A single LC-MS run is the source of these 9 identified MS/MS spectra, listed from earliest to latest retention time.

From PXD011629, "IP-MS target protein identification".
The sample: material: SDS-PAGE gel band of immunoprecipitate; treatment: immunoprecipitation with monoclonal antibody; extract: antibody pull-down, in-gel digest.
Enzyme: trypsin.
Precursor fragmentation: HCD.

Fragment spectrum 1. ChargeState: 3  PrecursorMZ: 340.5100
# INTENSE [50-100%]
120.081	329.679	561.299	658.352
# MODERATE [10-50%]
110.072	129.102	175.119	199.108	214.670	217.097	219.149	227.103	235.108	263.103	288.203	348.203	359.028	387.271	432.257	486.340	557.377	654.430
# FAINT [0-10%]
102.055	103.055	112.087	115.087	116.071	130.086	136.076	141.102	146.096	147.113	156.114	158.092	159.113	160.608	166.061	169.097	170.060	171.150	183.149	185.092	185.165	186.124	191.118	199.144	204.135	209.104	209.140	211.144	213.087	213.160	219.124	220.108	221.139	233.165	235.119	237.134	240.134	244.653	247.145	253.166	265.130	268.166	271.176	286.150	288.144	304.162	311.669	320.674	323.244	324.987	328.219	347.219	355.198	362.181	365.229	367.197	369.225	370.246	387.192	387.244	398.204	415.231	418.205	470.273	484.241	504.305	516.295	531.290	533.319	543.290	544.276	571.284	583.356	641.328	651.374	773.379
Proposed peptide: VFDPEKER (prob. 0.99)
Fragment annotation: 175.119 -> y1; 304.162 -> y2; 432.257 -> y3; 561.299 -> y4; 658.352 -> y5; 329.679 -> y5++; 773.379 -> y6; 387.192 -> y6++; 247.145 -> b2; 158.092 -> y1-NH3; 286.150 -> y2-H2O; 415.231 -> y3-NH3; 543.290 -> y4-H2O; 544.276 -> y4-NH3; 641.328 -> y5-NH3; 320.674 -> y5-H2O++; 219.149 -> a2; 185.092 -> internal-DP-CO; 199.108 -> internal-PE-CO; 213.087 -> internal-DP; 227.103 -> internal-PE; 235.108 -> internal-FD-CO; 263.103 -> internal-FD; 355.198 -> internal-PEK; 484.241 -> internal-PEKE; 102.055 -> immonium E; 112.087 -> immonium R-NH3; 120.081 -> immonium F

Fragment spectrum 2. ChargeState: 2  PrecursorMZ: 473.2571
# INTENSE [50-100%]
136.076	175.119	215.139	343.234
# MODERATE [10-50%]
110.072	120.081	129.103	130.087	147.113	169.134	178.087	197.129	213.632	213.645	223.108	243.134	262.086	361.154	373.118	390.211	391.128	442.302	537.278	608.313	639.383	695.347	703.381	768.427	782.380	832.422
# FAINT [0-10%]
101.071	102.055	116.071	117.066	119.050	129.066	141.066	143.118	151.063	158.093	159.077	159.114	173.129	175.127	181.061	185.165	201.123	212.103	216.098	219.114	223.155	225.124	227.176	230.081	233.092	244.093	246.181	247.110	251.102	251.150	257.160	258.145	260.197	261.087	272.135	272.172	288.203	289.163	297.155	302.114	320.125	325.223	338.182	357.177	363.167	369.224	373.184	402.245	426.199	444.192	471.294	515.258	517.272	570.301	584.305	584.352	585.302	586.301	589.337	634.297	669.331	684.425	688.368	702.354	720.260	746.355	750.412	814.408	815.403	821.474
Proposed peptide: IENM(+15.99)VPVK (prob. 0.99)
Fragment annotation: 147.113 -> y1; 246.181 -> y2; 343.234 -> y3; 442.302 -> y4; 589.337 -> y5; 703.381 -> y6; 832.422 -> y7; 243.134 -> b2; 357.177 -> b3; 129.103 -> y1-H2O; 130.087 -> y1-NH3; 325.223 -> y3-H2O; 639.383 -> y6-CH4SO; 768.427 -> y7-CH4SO; 814.408 -> y7-H2O; 815.403 -> y7-NH3; 225.124 -> b2-H2O; 782.380 -> b7-NH3; 215.139 -> a2; 361.154 -> internal-NM(+15.99)V; 373.118 -> internal-ENM(+15.99)-H2O; 391.128 -> internal-ENM(+15.99); 102.055 -> immonium E

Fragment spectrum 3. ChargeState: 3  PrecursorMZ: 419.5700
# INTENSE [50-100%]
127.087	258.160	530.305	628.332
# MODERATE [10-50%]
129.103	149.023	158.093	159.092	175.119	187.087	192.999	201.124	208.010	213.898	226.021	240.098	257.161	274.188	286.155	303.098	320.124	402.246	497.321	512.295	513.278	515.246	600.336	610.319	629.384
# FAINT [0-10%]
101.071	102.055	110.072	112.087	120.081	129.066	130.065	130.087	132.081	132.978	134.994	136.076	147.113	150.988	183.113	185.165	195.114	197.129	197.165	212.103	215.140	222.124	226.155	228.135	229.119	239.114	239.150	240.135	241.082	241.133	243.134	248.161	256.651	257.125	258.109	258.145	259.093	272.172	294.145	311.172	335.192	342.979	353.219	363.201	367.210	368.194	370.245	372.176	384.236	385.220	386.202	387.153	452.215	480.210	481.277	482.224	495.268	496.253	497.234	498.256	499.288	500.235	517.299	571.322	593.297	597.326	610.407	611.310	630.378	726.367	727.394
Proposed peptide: KQEELVQQVR (prob. 0.99)
Fragment annotation: 175.119 -> y1; 274.188 -> y2; 402.246 -> y3; 530.305 -> y4; 257.161 -> b2; 386.202 -> b3; 515.246 -> b4; 628.332 -> b5; 727.394 -> b6; 158.093 -> y1-NH3; 384.236 -> y3-H2O; 385.220 -> y3-NH3; 512.295 -> y4-H2O; 513.278 -> y4-NH3; 239.150 -> b2-H2O; 240.135 -> b2-NH3; 120.081 -> b2-H2O++; 368.194 -> b3-H2O; 497.234 -> b4-H2O; 610.319 -> b5-H2O; 611.310 -> b5-NH3; 600.336 -> a5; 372.176 -> internal-EEL; 387.153 -> internal-QEE; 500.235 -> internal-QEEL; 101.071 -> immonium Q; 102.055 -> immonium E; 112.087 -> immonium R-NH3

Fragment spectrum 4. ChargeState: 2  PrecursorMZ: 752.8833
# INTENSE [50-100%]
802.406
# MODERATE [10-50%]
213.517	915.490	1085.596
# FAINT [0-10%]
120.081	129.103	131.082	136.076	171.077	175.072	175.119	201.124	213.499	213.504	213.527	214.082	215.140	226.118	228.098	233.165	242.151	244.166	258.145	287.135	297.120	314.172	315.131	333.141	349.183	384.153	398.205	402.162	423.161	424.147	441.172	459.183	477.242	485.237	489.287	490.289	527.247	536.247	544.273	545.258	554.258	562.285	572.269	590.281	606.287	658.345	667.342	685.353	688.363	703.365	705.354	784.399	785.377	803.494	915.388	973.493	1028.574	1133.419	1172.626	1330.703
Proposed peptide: SSGTSGLLPVEQSSR (prob. 0.99)
Fragment annotation: 175.119 -> y1; 349.183 -> y3; 477.242 -> y4; 606.287 -> y5; 705.354 -> y6; 802.406 -> y7; 915.490 -> y8; 1028.574 -> y9; 1085.596 -> y10; 1172.626 -> y11; 1330.703 -> y13; 175.072 -> b2; 333.141 -> b4; 590.281 -> b7; 703.365 -> b8; 784.399 -> y7-H2O; 785.377 -> y7-NH3; 214.082 -> b3-H2O; 315.131 -> b4-H2O; 402.162 -> b5-H2O; 459.183 -> b6-H2O; 572.269 -> b7-H2O; 685.353 -> b8-H2O; 562.285 -> a7; 258.145 -> internal-SGL

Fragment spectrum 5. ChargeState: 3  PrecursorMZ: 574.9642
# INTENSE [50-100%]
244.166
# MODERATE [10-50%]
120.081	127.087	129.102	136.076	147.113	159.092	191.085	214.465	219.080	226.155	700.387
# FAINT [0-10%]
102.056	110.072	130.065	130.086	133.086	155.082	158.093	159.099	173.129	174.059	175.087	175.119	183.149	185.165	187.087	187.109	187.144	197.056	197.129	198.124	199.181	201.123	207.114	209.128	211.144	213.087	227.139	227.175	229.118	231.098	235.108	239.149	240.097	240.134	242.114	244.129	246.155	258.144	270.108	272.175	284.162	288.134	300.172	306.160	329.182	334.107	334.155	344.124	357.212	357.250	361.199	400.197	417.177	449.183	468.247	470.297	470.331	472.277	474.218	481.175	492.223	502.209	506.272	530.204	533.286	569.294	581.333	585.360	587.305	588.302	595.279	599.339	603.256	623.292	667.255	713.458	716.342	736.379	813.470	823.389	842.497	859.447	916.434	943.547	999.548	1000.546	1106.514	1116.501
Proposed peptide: M(+15.99)ADFWLTEKDLIPK (prob. 0.99)
Fragment annotation: 147.113 -> y1; 244.166 -> y2; 357.250 -> y3; 470.331 -> y4; 585.360 -> y5; 713.458 -> y6; 842.497 -> y7; 943.547 -> y8; 472.277 -> y8++; 219.080 -> b2; 334.107 -> b3; 481.175 -> b4; 667.255 -> b5; 129.102 -> y1-H2O; 130.086 -> y1-NH3; 226.155 -> y2-H2O; 227.139 -> y2-NH3; 155.082 -> b2-CH4SO; 270.108 -> b3-CH4SO; 417.177 -> b4-CH4SO; 603.256 -> b5-CH4SO; 716.342 -> b6-CH4SO; 191.085 -> a2; 569.294 -> precursor-NH3+++; 357.212 -> internal-KDL; 449.183 -> internal-DFW; 470.297 -> internal-KDLI; 474.218 -> internal-TEKD; 102.056 -> immonium E; 120.081 -> immonium F; 159.092 -> immonium W

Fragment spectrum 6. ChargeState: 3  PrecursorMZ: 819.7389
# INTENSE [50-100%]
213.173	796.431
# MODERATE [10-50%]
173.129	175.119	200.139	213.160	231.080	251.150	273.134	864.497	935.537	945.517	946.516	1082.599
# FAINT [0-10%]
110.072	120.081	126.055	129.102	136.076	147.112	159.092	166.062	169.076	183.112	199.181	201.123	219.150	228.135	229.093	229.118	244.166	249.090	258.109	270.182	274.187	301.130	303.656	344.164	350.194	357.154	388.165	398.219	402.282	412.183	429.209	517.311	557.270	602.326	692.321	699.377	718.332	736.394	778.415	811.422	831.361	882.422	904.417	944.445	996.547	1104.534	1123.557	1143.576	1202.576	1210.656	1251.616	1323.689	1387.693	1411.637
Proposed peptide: NWSTDLNIQEIM(+15.99)TVPPPSVSGR (prob. 0.90)
Fragment annotation: 175.119 -> y1; 602.326 -> y6; 699.377 -> y7; 350.194 -> y7++; 796.431 -> y8; 996.547 -> y10; 1143.576 -> y11; 301.130 -> b2; 388.165 -> b3; 831.361 -> b7; 944.445 -> b8; 778.415 -> y8-H2O; 273.134 -> a2; 159.092 -> immonium W

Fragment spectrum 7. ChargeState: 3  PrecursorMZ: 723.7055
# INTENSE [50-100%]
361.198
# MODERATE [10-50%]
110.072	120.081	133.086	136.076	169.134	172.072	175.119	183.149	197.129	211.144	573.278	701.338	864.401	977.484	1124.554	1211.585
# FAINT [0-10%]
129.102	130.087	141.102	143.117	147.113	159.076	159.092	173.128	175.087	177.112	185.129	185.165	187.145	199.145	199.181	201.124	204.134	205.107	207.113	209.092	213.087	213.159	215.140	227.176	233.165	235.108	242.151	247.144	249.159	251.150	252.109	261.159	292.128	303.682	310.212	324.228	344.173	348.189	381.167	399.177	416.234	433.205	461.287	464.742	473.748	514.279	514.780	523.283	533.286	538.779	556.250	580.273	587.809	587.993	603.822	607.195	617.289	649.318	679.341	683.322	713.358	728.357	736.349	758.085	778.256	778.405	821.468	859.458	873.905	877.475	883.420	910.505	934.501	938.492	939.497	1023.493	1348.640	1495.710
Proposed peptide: VPLLHNFHSFLYQPDWR (prob. 0.99)
Fragment annotation: 175.119 -> y1; 361.198 -> y2; 573.278 -> y4; 701.338 -> y5; 864.401 -> y6; 977.484 -> y7; 1124.554 -> y8; 1211.585 -> y9; 1348.640 -> y10; 1495.710 -> y11; 873.905 -> y13++; 197.129 -> b2; 310.212 -> b3; 821.468 -> b7; 523.283 -> b9++; 344.173 -> y2-NH3; 556.250 -> y4-NH3; 683.322 -> y5-H2O; 514.279 -> b9-H2O++; 587.809 -> b10-H2O++; 169.134 -> a2; 183.149 -> internal-PL-CO; 199.181 -> internal-LL-CO; 207.113 -> internal-SF-CO; 211.144 -> internal-PL; 213.087 -> internal-PD; 227.176 -> internal-LL; 233.165 -> internal-FL-CO; 235.108 -> internal-SF; 251.150 -> internal-LH; 252.109 -> internal-HN; 261.159 -> internal-FL; 292.128 -> internal-YQ; 324.228 -> internal-PLL; 399.177 -> internal-HNF; 461.287 -> internal-PLLH; 110.072 -> immonium H; 120.081 -> immonium F; 136.076 -> immonium Y; 159.092 -> immonium W; 514.780 -> b9-H2O++ iso1

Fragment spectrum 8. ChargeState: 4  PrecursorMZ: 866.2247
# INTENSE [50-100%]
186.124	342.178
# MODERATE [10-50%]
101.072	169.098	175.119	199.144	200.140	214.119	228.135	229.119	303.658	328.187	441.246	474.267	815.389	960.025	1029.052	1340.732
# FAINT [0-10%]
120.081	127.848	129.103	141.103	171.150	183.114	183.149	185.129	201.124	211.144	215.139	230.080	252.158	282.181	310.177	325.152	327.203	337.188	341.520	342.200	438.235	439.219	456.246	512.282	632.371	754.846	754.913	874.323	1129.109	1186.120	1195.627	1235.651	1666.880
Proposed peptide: NVQVVELPIVDSLHPRPPYLPLAVPEDLADR (prob. 0.90)
Fragment annotation: 175.119 -> y1; 474.267 -> y4; 815.389 -> y7; 1195.627 -> y11; 960.025 -> y17++; 1186.120 -> y21++; 1235.651 -> y22++; 1340.732 -> y24++; 214.119 -> b2; 342.178 -> b3; 441.246 -> b4; 325.152 -> b3-NH3; 186.124 -> a2; 171.150 -> internal-VV-CO; 183.114 -> internal-SL-H2O; 183.149 -> internal-LP-CO; 185.129 -> internal-LA; 199.144 -> internal-VV; 200.140 -> internal-VQ-CO; 201.124 -> internal-SL; 211.144 -> internal-LP; 228.135 -> internal-VQ; 229.119 -> internal-VE; 282.181 -> internal-PLA; 310.177 -> internal-VVE-H2O; 327.203 -> internal-VQV; 328.187 -> internal-VVE; 342.200 -> internal-VEL; 456.246 -> internal-QVVE; 101.072 -> immonium Q

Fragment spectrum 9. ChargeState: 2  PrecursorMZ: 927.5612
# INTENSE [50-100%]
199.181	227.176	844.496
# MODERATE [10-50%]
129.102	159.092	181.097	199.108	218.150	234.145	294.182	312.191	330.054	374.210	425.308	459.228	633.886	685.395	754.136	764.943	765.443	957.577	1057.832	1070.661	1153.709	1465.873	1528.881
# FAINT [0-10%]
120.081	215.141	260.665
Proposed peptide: LIVPTIM(+15.99)LLPLTWLSK (prob. 0.90)
Fragment annotation: 234.145 -> y2; 844.496 -> y7; 957.577 -> y8; 1070.661 -> y9; 1528.881 -> y13; 764.943 -> y13++; 227.176 -> b2; 129.102 -> y1-H2O; 199.181 -> a2; 181.097 -> internal-PT-H2O; 199.108 -> internal-PT; 215.141 -> internal-TI; 294.182 -> internal-PTI-H2O; 312.191 -> internal-PTI; 374.210 -> internal-IM(+15.99)L; 459.228 -> internal-PTIM(+15.99); 685.395 -> internal-PTIM(+15.99)LL; 159.092 -> immonium W; 765.443 -> y13++ iso1